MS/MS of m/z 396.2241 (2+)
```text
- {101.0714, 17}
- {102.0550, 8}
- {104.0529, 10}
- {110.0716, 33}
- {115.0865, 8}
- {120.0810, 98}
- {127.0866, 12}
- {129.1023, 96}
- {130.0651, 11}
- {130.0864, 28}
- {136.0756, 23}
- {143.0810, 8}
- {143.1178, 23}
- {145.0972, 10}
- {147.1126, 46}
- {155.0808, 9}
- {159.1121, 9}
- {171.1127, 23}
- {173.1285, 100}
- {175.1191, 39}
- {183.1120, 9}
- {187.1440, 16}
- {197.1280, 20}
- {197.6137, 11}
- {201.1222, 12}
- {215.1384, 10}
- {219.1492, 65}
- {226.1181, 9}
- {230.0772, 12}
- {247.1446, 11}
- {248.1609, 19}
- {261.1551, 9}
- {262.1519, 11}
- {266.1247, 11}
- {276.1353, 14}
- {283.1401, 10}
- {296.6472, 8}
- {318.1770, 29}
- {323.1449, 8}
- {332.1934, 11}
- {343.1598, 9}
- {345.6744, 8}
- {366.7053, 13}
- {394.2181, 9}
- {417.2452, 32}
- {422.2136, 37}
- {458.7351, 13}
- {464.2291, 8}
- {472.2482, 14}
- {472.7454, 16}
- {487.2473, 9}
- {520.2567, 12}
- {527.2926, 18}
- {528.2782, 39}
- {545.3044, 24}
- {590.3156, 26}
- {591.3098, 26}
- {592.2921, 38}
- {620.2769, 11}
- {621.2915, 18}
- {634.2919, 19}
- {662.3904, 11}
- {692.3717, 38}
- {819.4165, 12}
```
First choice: VFQVGNK
How sure: 0.99
Modified residues: none
Calculated mass: 790.4337 Da
Precursor mass error: -0.1 ppm
Cleavages seen: 6 of 6
Protein match: Phospholipid-transporting ATPase ABCA3 (Abca3, Q8R420)
Taxon: Mus musculus
Measured neutral mass: 790.434 Da
Fragment ions: 147.11 (y1); 261.16 (y2); 318.18 (y3); 417.25 (y4); 545.30 (y5); 692.37 (y6); 247.14 (b2); 129.10 (y1-H2O); 130.09 (y1-NH3); 528.28 (y5-NH3); 219.15 (a2); 101.07 (Imm-Q); 120.08 (Imm-F)

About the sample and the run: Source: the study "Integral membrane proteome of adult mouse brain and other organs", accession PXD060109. The sample comes from Mus musculus. Conditions of this sample: genotype: wild type; material: kidney; extract: integral membrane fraction (carbonate-extracted); time: adult. Digestion was done with trypsin.